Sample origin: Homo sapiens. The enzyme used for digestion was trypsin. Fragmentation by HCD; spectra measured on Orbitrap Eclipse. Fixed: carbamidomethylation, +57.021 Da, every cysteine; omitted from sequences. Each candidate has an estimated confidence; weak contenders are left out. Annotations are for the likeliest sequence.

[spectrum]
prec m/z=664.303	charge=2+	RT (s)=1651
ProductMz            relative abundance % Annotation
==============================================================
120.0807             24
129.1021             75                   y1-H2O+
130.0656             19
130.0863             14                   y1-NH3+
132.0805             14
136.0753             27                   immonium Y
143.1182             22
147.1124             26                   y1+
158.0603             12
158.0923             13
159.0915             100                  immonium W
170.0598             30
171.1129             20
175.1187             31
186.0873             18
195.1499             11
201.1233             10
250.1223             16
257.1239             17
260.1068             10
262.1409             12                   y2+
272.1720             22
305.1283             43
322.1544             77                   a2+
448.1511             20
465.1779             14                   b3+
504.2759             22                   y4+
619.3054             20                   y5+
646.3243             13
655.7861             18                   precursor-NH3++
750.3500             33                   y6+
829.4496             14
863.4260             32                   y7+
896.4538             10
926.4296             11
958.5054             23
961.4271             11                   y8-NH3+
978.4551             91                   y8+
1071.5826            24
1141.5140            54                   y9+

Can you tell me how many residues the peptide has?
Number of residues: 10.

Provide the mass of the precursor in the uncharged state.
A neutral mass of 1326.591 Da follows from (m/z − 1.00728) × 2.

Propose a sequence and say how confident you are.
WYDLMDNKDK
Match confidence: firm

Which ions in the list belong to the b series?
b3.